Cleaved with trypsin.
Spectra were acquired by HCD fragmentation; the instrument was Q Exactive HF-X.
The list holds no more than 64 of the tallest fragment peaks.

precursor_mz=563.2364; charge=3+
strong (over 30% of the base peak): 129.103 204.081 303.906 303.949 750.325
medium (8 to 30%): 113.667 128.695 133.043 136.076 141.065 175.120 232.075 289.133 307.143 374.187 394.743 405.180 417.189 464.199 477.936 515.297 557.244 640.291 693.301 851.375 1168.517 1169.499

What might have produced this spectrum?
1) C(cam)AC(cam)KPGYTGTQC(cam)ER (confidence 99%)

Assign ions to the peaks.
* 204.081 = a2
* 750.325 = y6
* 232.075 = b2
* 851.375 = y7
* 1168.517 = y10
* 175.120 = y1
* 693.301 = y5
* 557.244 = precursor-H2O³⁺
* 136.076 = immonium Y
* 640.291 = y11-NH3²⁺
* 133.043 = a1
* 289.133 = C(cam)K internal
* 464.199 = y3
* 417.189 = y7-H2O²⁺